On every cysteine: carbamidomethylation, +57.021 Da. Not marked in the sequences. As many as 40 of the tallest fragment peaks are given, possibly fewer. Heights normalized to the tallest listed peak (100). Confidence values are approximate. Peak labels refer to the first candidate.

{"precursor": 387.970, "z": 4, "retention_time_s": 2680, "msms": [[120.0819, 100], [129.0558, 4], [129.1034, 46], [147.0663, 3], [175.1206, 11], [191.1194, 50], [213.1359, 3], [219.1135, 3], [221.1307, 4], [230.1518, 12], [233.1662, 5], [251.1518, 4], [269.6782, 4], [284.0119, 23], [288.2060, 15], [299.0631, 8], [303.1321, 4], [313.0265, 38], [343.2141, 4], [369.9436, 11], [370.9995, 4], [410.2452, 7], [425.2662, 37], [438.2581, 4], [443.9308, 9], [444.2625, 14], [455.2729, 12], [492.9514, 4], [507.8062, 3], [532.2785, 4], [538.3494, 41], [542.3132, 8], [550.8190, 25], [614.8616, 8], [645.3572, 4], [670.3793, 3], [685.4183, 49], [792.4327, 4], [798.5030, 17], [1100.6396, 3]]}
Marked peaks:
m/z 175.12: y(1) +R
m/z 288.21: y(2) +L
m/z 425.27: y(3) +H
m/z 213.14: y(3)++
m/z 538.35: y(4) +L
m/z 269.68: y(4)++
m/z 685.42: y(5) +F
m/z 343.21: y(5)++
m/z 798.50: y(6) +L
m/z 1100.64: y(9) +SSQ
m/z 550.82: y(9)++
m/z 614.86: y(10)++ +K
m/z 410.25: y(10)+++
m/z 443.93: y(11)+++ +T
m/z 492.95: y(12)+++ +F
m/z 219.11: b(2) +AF
m/z 455.27: y(7)-NH3++
m/z 542.31: y(9)-NH3++
m/z 191.12: a(2)
m/z 230.15: TK internal
m/z 251.15: LH internal
m/z 303.13: SSQ internal
m/z 120.08: imm. F
m/z 444.26: y(11)+++ isotope
Sequence: AFTKSSQLFLHLR selected as M+1 (prob. 80%); AFTKSSQ[Deamidated]LFLHLR (prob. 10%)
From protein: Zinc finger protein 829 (ZNF829, Q3KNS6)
Protein positions: 276-288
Species: Homo sapiens

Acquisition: The sample derives from Homo sapiens. The peptides come from proteins digested with trypsin. The peptide ions were fragmented by HCD.